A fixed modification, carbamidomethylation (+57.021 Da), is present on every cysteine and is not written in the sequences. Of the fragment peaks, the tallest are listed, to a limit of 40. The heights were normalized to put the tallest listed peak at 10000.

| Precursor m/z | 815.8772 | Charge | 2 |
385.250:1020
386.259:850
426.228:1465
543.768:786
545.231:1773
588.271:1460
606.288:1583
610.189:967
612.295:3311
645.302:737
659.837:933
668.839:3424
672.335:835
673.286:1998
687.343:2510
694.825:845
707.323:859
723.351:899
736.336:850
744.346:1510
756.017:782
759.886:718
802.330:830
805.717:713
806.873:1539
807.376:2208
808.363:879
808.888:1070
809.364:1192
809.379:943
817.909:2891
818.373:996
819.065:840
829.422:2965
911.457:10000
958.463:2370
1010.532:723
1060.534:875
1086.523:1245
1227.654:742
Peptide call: [Acetyl]-TTYHQEGQMQLPR (confidence 99%)
Molecular formula: C69H107N21O23S
Monoisotopic mass: 1629.7569 Da
Order not shown by the fragments: T2-Y3, G7-Q10, L11-R13
Fragment annotation:
y3	385.25
y7	829.42
y8	958.46
y9	1086.52
y9++	543.77
y10++	612.30
y12++	744.35
b4	545.23
b5	673.29
b6	802.33
p-H2O++	806.87
p-NH3++	807.38

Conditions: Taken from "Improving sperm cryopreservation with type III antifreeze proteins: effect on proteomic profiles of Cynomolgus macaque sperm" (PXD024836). Sample details: organism: Macaca fascicularis; material: sperm. Enzyme used for proteolysis: trypsin. The mass spectrometer was timsTOF Pro.